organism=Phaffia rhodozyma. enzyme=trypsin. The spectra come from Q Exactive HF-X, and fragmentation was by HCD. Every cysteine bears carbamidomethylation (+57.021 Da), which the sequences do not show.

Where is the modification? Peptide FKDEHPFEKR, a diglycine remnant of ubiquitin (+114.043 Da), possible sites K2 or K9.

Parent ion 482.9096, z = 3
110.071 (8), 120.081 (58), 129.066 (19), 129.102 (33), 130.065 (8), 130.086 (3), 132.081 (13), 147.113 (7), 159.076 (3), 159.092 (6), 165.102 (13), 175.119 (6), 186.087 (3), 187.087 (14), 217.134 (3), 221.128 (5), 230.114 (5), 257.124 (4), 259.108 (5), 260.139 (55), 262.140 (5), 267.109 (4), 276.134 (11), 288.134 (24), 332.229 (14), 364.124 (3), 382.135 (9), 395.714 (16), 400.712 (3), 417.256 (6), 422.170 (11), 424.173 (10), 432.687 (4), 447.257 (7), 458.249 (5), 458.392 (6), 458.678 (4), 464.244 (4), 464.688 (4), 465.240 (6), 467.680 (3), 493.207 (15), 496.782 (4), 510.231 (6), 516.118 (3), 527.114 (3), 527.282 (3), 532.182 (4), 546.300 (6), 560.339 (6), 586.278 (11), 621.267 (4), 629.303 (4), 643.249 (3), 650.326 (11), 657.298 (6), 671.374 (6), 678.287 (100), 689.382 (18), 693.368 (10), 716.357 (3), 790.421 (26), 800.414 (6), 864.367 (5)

The modification must be on K9, not on K2, to fit y5^2 at 395.714, y8^2 at 586.278 and y5 at 790.421. The site turns out to be K9: FKDEHPFEK(gg)R.

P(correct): 0.99
Fragment assignments:
110.071  imm. H
120.081  imm. F
175.119  y1
364.124  int. DEH-18
382.135  int. DEH
395.714  y5^2
417.256  y2
464.244  y6^2
510.231  int. KDEH
546.300  y3
586.278  y8^2
629.303  a5
650.326  y9^2
657.298  b5
693.368  y4
790.421  y5
Further peaks fit a co-eluting peptide: TWGQACDK (2+), giving y1 147.113, y2 262.140, b2 288.134, y3 422.170, y4 493.207, y5 621.267, y6 678.287, y7 864.367